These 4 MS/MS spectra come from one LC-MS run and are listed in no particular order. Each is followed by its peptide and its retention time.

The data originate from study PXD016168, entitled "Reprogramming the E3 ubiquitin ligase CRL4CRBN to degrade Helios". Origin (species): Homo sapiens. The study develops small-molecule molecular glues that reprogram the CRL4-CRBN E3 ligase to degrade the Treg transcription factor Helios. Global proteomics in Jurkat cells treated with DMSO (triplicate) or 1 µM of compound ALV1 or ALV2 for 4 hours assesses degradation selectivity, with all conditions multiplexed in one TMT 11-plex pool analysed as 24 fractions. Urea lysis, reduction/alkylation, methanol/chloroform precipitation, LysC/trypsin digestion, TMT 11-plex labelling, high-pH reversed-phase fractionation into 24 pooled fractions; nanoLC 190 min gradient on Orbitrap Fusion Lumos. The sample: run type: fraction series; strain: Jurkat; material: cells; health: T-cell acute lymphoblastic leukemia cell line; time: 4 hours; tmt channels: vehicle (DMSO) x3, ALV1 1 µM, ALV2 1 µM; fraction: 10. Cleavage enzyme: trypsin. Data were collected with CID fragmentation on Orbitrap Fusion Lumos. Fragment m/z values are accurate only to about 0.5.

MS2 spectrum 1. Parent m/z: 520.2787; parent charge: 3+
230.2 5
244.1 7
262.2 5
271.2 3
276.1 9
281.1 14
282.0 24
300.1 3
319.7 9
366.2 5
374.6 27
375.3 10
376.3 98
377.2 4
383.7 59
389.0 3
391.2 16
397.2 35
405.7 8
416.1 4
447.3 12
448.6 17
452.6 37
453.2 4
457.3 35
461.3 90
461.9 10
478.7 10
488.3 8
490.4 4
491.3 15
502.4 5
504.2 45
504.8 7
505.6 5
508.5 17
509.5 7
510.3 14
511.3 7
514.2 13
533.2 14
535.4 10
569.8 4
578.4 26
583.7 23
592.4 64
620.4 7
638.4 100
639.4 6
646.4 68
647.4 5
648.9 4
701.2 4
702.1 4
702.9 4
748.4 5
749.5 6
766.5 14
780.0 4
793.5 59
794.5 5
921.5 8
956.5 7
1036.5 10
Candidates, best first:
- NRDFLFQDFK(tmt) (high)
Ions assigned:
y(2)(2+)	262.2
b(2)	271.2
y(3)(2+)	319.7
y(1)	376.3
y(1) iso1	377.2
y(4)(2+)	383.7
b(6)(2+)	397.2
y(5)(2+)	457.3
b(7)(2+)	461.3
y(6)-18(2+)	504.8
b(4)	533.2
y(7)-18(2+)	578.4
b(9)(2+)	592.4
y(3)-18	620.4
y(3)	638.4
y(3) iso1	639.4
b(5)	646.4
b(5) iso1	647.4
y(4)-18	748.4
y(4)-17	749.5
y(4)	766.5
b(6)	793.5
b(6) iso1	794.5
b(7)	921.5
b(8)	1036.5
Retention time: 106.6 min

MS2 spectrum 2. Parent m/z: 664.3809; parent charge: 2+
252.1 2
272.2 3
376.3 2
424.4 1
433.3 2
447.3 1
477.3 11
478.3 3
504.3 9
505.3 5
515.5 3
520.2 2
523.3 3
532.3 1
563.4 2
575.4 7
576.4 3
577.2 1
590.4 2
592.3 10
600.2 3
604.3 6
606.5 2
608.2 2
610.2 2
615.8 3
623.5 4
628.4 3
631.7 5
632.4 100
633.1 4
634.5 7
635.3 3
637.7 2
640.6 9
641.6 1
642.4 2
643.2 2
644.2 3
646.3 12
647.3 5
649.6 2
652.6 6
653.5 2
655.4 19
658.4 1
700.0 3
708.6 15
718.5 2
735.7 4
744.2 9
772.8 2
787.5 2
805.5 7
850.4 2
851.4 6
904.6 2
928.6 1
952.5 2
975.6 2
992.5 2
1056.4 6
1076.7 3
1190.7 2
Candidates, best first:
- HNTAVSQLTK(tmt) (high)
Ions assigned:
y(1)	376.3
y(2)	477.3
y(2) iso1	478.3
b(5)	523.3
b(6)-18	592.3
prec-18(2+)	655.4
y(5)	805.5
b(8)	851.4
y(6)	904.6
y(7)	975.6
y(8)	1076.7
Retention time: 17.8 min

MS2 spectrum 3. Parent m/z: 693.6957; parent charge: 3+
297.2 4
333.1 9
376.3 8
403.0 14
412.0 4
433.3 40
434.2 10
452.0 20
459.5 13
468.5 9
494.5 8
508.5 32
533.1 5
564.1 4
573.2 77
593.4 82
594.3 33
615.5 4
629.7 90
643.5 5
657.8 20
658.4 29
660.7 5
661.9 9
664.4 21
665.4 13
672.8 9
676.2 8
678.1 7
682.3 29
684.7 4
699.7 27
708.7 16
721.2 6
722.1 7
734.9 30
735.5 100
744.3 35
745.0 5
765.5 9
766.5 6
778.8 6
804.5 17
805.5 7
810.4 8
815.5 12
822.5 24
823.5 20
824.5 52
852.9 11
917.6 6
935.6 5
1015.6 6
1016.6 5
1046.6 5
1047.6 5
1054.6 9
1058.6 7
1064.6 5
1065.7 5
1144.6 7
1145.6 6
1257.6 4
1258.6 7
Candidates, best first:
- (tmt)-HYSGNNIELGTAC(cam)GK(tmt) (high)
Ions assigned:
y(4)(2+)	333.1
y(1)	376.3
y(6)(2+)	412.0
y(2)	433.3
y(2) iso1	434.2
b(6)(2+)	452.0
y(7)-18(2+)	459.5
y(7)(2+)	468.5
b(7)(2+)	508.5
y(8)(2+)	533.1
b(8)(2+)	573.2
y(3)	593.4
y(3) iso1	594.3
b(9)(2+)	629.7
b(10)(2+)	657.8
y(4)	664.4
b(11)(2+)	708.7
b(12)-18(2+)	734.9
b(12)(2+)	744.3
y(5)	765.5
y(5) iso1	766.5
y(6)-18	804.5
y(6)	822.5
y(7)-18	917.6
y(7)	935.6
b(7)	1015.6
b(7) iso1	1016.6
y(8)-18	1046.6
y(8)-17	1047.6
y(8)	1064.6
b(8)	1144.6
b(8) iso1	1145.6
b(9)	1257.6
Retention time: 42.4 min

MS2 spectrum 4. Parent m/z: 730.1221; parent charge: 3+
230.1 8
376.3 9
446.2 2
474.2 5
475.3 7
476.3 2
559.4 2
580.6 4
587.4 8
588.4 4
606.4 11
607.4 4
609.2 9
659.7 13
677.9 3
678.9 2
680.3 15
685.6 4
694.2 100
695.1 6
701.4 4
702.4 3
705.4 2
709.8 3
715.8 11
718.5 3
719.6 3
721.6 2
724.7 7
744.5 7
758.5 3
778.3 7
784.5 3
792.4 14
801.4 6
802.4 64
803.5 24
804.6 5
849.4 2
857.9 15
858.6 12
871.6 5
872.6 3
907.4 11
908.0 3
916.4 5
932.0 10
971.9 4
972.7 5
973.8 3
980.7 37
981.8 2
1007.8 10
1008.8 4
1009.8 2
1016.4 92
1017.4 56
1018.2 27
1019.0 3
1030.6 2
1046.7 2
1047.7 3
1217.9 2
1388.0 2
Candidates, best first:
- (tmt)-PFLNGLTGK(tmt)PVMVK(tmt) (high)
Ions assigned:
y(1)	376.3
a(2)	446.2
b(2)	474.2
y(2)	475.3
y(2) iso1	476.3
a(3)	559.4
y(6)(2+)	580.6
b(3)	587.4
y(3)	606.4
y(3) iso1	607.4
y(7)(2+)	609.2
y(8)(2+)	659.7
b(9)(2+)	694.2
b(4)	701.4
y(4)	705.4
y(9)(2+)	715.8
y(10)(2+)	744.5
b(5)	758.5
y(5)-18	784.5
b(11)(2+) or y(11)-18(2+)	792.4
y(11)(2+)	801.4
y(5)	802.4
y(5) iso1	803.5
y(12)(2+) or b(12)(2+)	857.9
b(6)	871.6
b(6) iso1	872.6
b(13)(2+)	907.4
y(13)(2+)	932.0
b(7)	972.7
b(7) iso1	973.8
Retention time: 169.5 min